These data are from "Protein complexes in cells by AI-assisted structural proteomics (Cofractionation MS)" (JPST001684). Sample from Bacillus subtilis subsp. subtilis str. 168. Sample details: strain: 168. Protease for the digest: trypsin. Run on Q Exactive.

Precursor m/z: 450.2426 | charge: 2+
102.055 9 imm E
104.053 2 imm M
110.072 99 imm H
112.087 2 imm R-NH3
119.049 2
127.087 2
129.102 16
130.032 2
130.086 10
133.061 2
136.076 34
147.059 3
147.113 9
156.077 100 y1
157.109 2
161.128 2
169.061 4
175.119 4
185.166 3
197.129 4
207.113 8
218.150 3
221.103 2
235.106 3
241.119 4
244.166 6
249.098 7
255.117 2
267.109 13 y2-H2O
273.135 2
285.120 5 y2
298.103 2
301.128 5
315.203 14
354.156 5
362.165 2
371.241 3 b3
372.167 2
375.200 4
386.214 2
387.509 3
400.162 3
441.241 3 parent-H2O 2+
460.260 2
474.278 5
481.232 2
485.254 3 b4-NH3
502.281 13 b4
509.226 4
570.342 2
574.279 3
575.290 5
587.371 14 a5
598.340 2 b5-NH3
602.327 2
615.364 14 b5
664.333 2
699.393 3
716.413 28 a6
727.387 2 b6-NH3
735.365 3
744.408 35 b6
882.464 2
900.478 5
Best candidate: RTIMLEH, high
Modified residues: none
Matched intensity: 62%
From protein: scyllo-inositol 2-dehydrogenase (NADP(+)) IolW (iolW, O32223)
Position in protein: 352-358
Taxon: Bacillus subtilis
Measured neutral mass: 898.471 Da